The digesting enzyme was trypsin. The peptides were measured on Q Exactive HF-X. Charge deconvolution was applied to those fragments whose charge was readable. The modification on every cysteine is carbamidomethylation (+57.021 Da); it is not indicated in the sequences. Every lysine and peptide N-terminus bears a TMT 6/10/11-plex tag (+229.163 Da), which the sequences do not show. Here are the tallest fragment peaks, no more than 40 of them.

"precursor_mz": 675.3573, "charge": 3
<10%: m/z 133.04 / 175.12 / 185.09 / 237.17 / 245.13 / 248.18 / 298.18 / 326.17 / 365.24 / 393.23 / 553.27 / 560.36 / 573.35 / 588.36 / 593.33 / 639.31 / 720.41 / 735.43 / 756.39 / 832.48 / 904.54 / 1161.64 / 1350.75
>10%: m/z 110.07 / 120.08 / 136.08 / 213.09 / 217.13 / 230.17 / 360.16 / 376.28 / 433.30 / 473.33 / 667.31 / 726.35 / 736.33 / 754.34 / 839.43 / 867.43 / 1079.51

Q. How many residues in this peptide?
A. Its length is 13 residues.

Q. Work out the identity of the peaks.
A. 376.28: y1; 473.33: y2; 237.17: y2++; 588.36: y3; 735.43: y4; 832.48: y5; 393.23: b1; 553.27: b2; 667.31: b3; 754.34: b4; 867.43: b5; 1079.51: b7; 736.33: b4-H2O; 365.24: a1; 639.31: a3; 726.35: a4; 839.43: a5; 185.09: int. PD-CO; 213.09: int. PD; 217.13: int. PF-CO; 245.13: int. PF; 298.18: int. SLP; 326.17: int. LPD; 360.16: int. PFD; 120.08: imm(F); 133.04: imm(C(cam)); 136.08: imm(Y); 230.17: intact tag

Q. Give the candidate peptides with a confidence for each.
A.
1. YCNSLPDIPFDPK 99%